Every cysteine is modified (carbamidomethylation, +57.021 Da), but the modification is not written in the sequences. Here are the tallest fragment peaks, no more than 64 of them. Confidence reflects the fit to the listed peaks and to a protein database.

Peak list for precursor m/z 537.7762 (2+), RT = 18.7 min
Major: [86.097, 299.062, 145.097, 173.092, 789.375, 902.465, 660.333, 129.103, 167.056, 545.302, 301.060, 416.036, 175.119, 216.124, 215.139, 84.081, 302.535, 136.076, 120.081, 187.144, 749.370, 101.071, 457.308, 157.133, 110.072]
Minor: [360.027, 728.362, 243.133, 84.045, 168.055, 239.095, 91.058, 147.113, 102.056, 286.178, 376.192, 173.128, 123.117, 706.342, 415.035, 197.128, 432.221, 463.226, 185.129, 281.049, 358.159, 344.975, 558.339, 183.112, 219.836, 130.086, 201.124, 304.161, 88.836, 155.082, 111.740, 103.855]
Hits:
  TALEDIQER: confident, 99%
Modifications: none; Molecular formula: C44H75N13O18; Share of listed intensity explained: 52%; Bond coverage: 7 of 8; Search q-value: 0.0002; Precursor neutral mass: 1073.538 Da; Order taken from the database: T1-A2
Fragment ions: 86.097 imm(L/I) | 145.097 a2 | 173.092 b2 | 789.375 y6 | 902.465 y7 | 660.333 y5 | 545.302 y4 | 175.119 y1 | 215.139 internal-LE-CO | 101.071 imm(Q) | 157.133 internal-AL-CO | 243.133 internal-LE | 84.045 imm(E-H2O) | 102.056 imm(E) | 286.178 b3 | 432.221 y3 | 185.129 internal-AL | 358.159 internal-LED | 304.161 y2 | 155.082 b2-H2O

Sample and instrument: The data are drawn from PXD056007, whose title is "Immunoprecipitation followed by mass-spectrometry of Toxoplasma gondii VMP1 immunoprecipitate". Biological source: Toxoplasma gondii RH. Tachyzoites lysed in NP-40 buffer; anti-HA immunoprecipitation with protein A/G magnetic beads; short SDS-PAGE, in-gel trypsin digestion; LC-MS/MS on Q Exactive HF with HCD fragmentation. The sample: strain: RH TIR1; material: tachyzoites grown in human foreskin fibroblasts; genotype: parental (RHTIR1); treatment: no auxin (IAA); time: 48 h post-infection; extract: anti-HA immunoprecipitate. The sample was digested using trypsin. Instrument and fragmentation method: Q Exactive HF, HCD.